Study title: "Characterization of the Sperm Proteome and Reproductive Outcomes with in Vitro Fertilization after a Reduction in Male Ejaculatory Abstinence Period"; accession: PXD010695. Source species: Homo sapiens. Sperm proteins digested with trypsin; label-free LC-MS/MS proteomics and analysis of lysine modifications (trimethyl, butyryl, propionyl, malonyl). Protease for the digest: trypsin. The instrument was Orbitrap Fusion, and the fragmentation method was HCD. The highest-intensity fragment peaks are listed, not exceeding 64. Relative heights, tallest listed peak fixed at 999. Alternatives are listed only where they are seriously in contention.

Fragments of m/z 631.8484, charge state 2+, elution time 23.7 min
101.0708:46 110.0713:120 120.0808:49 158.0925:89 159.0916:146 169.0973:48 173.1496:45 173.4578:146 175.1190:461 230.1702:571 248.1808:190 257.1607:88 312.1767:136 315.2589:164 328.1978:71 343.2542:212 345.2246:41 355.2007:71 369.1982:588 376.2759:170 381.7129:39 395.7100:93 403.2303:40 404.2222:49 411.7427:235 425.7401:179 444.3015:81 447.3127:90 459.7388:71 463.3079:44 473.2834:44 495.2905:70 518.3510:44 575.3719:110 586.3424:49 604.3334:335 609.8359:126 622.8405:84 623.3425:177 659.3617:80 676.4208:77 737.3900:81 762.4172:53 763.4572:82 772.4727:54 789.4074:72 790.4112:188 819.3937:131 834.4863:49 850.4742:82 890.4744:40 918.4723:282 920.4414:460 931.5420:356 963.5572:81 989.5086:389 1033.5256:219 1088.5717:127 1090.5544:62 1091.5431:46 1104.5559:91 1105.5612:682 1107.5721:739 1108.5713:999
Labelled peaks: Q immonium 101.0708 | y1-NH3 158.0925 | W immonium 159.0916 | y1 175.1190 | whole tag 230.1702 | y2-NH3 257.1607 | a1 315.2589 | y3-NH3 328.1978 | b1 343.2542 | y3 345.2246 | b2 444.3015 | y4 473.2834 | b3 604.3334 | parent-H2O++ 622.8405 | y5 659.3617 | a4 762.4172 | b4 790.4112 | y6 819.3937 | a5 890.4744 | b5 918.4723 | y7 920.4414 | b6 989.5086 | b7 1088.5717
Sequences that fit:
#1 [TMT6plex]-LTC[Carbamidomethyl]WQAVR, probability 99%
Chemical formula: C53[13C]4H92N15[15N]O14S
Precursor error: +1.4 ppm
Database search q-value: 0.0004
Protein match: Dynein regulatory complex subunit 7 (DRC7, Q8IY82)
Location: 764-771
Taxon: Homo sapiens